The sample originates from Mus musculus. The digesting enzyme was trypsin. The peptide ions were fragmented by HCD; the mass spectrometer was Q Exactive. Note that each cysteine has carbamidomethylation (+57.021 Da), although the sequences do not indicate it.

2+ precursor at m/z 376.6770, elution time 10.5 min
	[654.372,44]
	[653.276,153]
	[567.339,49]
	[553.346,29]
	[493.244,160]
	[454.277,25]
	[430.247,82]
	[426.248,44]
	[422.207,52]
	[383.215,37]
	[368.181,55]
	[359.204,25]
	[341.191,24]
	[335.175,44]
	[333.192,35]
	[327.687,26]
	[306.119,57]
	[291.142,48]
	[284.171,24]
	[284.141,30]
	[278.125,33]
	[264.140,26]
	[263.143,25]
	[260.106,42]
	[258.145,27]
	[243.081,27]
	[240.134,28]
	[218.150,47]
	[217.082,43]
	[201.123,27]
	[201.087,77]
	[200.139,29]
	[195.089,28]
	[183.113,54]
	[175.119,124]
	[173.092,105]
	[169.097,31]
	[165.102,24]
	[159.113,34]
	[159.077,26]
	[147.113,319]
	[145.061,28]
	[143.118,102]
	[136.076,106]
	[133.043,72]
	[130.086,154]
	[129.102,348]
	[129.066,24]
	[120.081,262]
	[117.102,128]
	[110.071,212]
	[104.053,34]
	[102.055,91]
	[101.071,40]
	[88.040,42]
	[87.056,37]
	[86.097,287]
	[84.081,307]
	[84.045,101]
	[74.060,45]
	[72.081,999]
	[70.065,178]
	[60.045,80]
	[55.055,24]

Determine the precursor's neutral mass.
From (m/z − 1.00728) × 2 we get 751.339 Da.

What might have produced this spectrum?
VCASGMK [0.99]

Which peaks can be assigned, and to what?
72.081 -> immonium V, 129.102 -> y1-H2O, 147.113 -> y1, 84.081 -> immonium K-NH3, 493.244 -> y5, 130.086 -> y1-NH3, 653.276 -> y6, 60.045 -> immonium S, 133.043 -> immonium C(cam), 422.207 -> y4, 335.175 -> y3, 260.106 -> b2, 104.053 -> immonium M